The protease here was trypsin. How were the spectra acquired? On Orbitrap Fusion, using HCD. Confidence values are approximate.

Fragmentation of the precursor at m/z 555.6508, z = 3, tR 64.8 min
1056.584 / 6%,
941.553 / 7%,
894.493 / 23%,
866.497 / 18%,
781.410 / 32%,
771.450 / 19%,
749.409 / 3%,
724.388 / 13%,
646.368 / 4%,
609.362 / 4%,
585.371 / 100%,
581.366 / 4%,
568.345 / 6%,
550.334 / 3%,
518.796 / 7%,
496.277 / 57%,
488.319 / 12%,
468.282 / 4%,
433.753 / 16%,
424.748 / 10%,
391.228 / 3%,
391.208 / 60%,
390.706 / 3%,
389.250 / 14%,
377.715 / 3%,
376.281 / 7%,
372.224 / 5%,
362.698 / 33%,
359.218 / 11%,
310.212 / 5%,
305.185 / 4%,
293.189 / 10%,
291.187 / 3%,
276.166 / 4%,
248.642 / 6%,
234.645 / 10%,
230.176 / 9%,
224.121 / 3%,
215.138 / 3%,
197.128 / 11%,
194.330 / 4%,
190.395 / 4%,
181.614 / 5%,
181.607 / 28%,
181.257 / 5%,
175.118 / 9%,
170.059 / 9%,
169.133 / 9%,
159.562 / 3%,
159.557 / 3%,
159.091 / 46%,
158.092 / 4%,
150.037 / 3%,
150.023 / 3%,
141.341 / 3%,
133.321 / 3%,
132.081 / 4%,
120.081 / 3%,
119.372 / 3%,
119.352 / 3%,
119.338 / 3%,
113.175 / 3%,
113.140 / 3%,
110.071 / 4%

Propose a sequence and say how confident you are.
  [+229.1629]-EHIDGLWPVLTR - firm, 99%

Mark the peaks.
imm H at 110.071; y1-NH3 at 158.092; imm W at 159.091; internal PV-CO at 169.133; y1 at 175.118; internal PV at 197.128; internal LT at 215.138; b2++ at 248.642; y2 at 276.166; y5++ at 293.189; b3++ at 305.185; internal PVL at 310.212; b1 at 359.218; b4++ at 362.698; y3-NH3 at 372.224; y6-NH3++ at 377.715; y3 at 389.250; b5++ at 391.208; a2 at 468.282; y4 at 488.319; b2 at 496.277; y5-NH3 at 568.345; a3 at 581.366; y5 at 585.371; b3 at 609.362; b4 at 724.388; y6 at 771.450; b5 at 781.410; a6 at 866.497; b6 at 894.493; y8 at 941.553; y9 at 1056.584